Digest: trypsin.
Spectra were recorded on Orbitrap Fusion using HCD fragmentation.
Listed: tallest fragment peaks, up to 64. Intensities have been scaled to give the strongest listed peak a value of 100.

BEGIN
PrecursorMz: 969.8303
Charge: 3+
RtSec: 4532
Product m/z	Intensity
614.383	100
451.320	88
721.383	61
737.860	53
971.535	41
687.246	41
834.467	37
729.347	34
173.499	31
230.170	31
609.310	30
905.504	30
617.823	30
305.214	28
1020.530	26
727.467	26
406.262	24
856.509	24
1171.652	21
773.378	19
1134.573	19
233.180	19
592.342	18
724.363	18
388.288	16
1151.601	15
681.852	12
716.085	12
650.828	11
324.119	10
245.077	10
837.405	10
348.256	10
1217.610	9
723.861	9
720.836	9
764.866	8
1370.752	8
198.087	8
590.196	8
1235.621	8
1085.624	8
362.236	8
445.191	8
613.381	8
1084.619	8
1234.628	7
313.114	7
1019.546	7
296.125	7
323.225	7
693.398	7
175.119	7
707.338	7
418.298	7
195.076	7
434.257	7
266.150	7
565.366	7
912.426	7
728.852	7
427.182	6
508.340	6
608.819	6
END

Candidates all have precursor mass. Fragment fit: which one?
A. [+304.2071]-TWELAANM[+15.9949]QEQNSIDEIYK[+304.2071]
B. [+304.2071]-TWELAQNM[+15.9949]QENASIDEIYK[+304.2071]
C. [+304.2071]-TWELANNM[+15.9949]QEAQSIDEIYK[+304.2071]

Answer: C
Matched b and y fragment ions: 12 for A, 12 for B and 14 for C.

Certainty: 0.99
Fragment matches:
614.383  y2
451.320  y1
721.383  b3
971.535  y5
834.467  b4
905.504  b5
305.214  tag ion
727.467  y3
406.262  b1
856.509  y4
1171.652  y7
592.342  b2
245.077  DE internal
1370.752  y9
1085.624  y6 isotope
445.191  SIDE internal
1084.619  y6
1019.546  b6